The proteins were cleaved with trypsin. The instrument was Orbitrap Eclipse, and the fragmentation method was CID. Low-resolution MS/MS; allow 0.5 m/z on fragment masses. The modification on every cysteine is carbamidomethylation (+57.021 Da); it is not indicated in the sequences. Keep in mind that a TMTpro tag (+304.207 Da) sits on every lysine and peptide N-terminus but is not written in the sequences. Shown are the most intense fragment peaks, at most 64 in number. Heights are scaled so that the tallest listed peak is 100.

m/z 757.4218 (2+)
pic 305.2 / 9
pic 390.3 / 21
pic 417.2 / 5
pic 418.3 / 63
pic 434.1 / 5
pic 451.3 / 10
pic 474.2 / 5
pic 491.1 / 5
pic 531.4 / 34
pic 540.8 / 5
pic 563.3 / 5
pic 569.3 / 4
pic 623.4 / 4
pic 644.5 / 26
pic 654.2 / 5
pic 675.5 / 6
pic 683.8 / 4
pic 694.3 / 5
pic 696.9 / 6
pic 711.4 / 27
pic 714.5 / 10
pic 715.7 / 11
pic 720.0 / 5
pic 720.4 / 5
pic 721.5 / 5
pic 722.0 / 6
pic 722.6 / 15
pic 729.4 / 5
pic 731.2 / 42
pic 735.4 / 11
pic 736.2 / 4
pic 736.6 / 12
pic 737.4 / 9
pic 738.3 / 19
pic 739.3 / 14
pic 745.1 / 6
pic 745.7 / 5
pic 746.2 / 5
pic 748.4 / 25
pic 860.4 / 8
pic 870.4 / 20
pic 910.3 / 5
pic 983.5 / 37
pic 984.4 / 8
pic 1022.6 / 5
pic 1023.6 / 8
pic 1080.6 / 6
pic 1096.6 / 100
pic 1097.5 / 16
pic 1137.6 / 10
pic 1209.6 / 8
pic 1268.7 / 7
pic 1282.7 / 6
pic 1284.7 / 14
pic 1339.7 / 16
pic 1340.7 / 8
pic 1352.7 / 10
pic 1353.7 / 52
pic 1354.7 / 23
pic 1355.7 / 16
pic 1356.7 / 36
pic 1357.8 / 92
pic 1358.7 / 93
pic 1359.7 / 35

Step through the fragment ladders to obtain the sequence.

For precursor m/z 757.4218 and charge 2+: neutral mass 1512.829 Da.

From a start of water plus a proton (19.018), the y ions read from the C-terminal end:
y(n) 434.1: +415.1 = a stretch of undetermined residues
y(n) 654.2: +220.1 = a gap, perhaps G + Y
y(n) 870.4: +216.2 = a gap, perhaps D + T, or E + S
y(n) 983.5: +113.1 = L/I
y(n) 1096.6: +113.1 = L/I
Mass difference, last y ion to MH+: 417.2 = L/I with the terminal +304.21

b series read N-terminus first; origin at a proton (1.007):
b1 418.3: +417.3 = L/I with the terminal +304.21
b2 531.4: +113.1 = L/I
b3 644.5: +113.1 = L/I
b5 860.4: +215.9 = a gap, perhaps D + T, or E + S
b6 1023.6: +163.2 = Y
b7 1080.6: +57.0 = G
b8 1137.6: +57.0 = G
b9 1268.7: +131.1 = M
b10 1339.7: +71.0 = A
Last b ion to whole peptide (MH+, less water): 156.1 = R

Together the steps give LLL[gap 215.9]YGGMAR, with each open stretch written as its mass. Each L may be isoleucine.

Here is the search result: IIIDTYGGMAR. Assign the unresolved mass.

Gap 215.9 -> DT (216.075)
Whole peptide: calculated 1512.829 Da, measured 1512.829.

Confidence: 99%
Peak assignments: a1 (390.3) | y4-17 (417.2) | b1 (418.3) | y4 (434.1) | y5-17 (474.2) | b2 (531.4) | b3 (644.5) | y6 (654.2) | y7-17 (738.3) | parent-18(2+) (748.4) | b5 (860.4) | y8 (870.4) | y9 (983.5) | y9+i (984.4) | b6 (1023.6) | b7 (1080.6) | y10 (1096.6) | y10+i (1097.5) | b8 (1137.6) | b9 (1268.7) | b10 (1339.7) | b10+i (1340.7)